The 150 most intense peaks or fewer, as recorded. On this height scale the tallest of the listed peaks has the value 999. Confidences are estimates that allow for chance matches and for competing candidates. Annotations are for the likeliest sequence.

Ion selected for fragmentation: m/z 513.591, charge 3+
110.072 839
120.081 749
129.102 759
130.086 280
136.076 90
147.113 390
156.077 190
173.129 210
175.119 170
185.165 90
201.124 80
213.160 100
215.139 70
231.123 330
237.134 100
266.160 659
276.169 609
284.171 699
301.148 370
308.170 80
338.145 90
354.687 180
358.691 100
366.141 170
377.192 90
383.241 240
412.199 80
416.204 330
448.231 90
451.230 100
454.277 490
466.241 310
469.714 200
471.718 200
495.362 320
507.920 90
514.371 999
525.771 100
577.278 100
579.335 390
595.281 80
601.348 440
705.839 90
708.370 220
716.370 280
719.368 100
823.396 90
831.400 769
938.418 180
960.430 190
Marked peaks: y1 = 147.113 | y2 = 284.171 | y3 = 383.241 | y4 = 454.277 | y5 = 601.348 | y6 = 716.370 | y6(2+) = 358.691 | y7 = 831.400 | y7(2+) = 416.204 | y8 = 960.430 | y12(2+) = 705.839 | b2 = 266.160 | b4 = 466.241 | b5 = 579.335 | b6 = 708.370 | b6(2+) = 354.687 | b7 = 823.396 | b7(2+) = 412.199 | b8 = 938.418 | b8(2+) = 469.714 | y1-H2O = 129.102 | y1-NH3 = 130.086 | y8-H2O(2+) = 471.718 | b3-H2O = 377.192 | b4-H2O = 448.231 | precursor-NH3(3+) = 507.920 | int(VH) = 237.134 | int(AVH) = 308.170 | int(HEA) = 338.145 | int(HEAL) = 451.230 | imm H = 110.072 | imm F = 120.081
Plausible peptides:
1. KHEALEN[+0.9840]DFAVHK (0.99)
Chemical formula: C68H103N19O22
Share of listed intensity explained: 70%
Organism: Mus musculus
Measured neutral mass: 1537.751 Da
Order not shown by the fragments: E3-A4

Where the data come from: The sample originates from Mus musculus. The sample: material: brain. Digested with trypsin. These spectra were measured on Q Exactive.